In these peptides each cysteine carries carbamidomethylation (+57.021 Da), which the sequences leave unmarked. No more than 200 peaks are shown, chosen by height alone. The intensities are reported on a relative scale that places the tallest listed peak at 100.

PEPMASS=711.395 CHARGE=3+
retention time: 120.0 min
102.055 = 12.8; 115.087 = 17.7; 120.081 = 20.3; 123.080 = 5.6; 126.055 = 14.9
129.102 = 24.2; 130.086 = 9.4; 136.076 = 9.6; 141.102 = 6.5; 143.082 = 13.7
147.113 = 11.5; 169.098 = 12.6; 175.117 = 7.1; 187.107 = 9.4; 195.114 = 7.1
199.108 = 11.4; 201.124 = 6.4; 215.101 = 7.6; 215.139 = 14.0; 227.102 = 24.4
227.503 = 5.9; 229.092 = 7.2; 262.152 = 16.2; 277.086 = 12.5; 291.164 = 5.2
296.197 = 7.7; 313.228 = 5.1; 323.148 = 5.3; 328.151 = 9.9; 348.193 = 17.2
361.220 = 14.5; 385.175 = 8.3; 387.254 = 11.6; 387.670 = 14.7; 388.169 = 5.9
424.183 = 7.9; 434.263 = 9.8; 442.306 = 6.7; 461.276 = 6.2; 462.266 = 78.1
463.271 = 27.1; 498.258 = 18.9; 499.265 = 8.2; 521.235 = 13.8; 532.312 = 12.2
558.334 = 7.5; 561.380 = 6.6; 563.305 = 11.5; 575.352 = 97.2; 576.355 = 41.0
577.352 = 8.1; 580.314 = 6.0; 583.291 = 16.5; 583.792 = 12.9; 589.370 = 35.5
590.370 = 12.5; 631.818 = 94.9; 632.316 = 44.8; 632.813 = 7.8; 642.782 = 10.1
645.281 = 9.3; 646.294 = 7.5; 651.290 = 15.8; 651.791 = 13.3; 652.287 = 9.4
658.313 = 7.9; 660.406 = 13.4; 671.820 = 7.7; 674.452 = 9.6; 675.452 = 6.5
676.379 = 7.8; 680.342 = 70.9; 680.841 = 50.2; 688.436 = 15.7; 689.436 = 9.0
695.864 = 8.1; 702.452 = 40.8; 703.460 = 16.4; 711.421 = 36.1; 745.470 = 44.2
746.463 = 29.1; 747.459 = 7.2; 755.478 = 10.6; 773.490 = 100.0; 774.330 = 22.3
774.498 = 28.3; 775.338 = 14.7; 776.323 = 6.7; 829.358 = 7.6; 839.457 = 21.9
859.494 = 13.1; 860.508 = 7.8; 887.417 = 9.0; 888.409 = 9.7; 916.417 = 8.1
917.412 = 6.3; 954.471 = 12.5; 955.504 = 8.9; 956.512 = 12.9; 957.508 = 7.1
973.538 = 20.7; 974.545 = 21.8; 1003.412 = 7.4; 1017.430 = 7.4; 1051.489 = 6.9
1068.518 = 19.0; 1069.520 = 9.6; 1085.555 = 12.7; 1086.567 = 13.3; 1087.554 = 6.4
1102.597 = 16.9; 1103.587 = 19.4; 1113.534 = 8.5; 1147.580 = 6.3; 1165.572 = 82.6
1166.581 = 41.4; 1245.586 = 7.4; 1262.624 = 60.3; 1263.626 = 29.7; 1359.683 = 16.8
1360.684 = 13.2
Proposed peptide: KITVFIAPPPNDYLESSLK
Assignment confidence: 99%
Mods: none; Calculated mass: 2131.1565 Da; Share of listed intensity explained: 51%; Bonds covered: 13 of 18; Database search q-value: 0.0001; From protein: Mitochondrial import inner membrane translocase subunit TIM54 (TIM54, P47045); Residues: 86-104; Measured neutral mass: 2131.163 Da
What each peak is:
102.055: E immonium
120.081: F immonium
129.102: y1-H2O
130.086: y1-NH3
136.076: Y immonium
141.102: internal AP-CO
147.113: y1
169.098: internal AP
195.114: internal PP
201.124: internal TV
215.139: internal IT
348.193: internal TVF
387.254: b7²⁺
424.183: internal PPND
434.263: y4
442.306: b4
461.276: internal ITVF
521.235: internal PPPND
563.305: y5
583.291: y10²⁺
583.792: y10²⁺ M+1
589.370: b5
590.370: b5 M+1
631.818: y11²⁺
632.316: y11²⁺ M+1
632.813: y11²⁺ M+2
671.820: y12-NH3²⁺
676.379: y6
680.342: y12²⁺
680.841: y12²⁺ M+1
702.452: b6
703.460: b6 M+1
755.478: b7-H2O
773.490: b7
774.498: b7 M+1
839.457: y7
954.471: y8
1051.489: y9-NH3
1068.518: y9
1069.520: y9 M+1
1147.580: y10-H2O
1165.572: y10
1166.581: y10 M+1
1245.586: y11-NH3
1262.624: y11
1263.626: y11 M+1
1359.683: y12
1360.684: y12 M+1
Apparently also in the isolation window: AAPETGIM[Oxidation]ELENNGLITVSR (3+), giving b2 143.082, y1 175.117, y2 262.152, y3 361.220, y4 462.266, y5 575.352, y6 688.436, y8 859.494, y9 973.538

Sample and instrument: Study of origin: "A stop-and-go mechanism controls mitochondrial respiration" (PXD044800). Sample: Saccharomyces cerevisiae. Sample details: material: mitochondria. Cleavage enzyme: trypsin. Spectrometer: Orbitrap Exploris 480.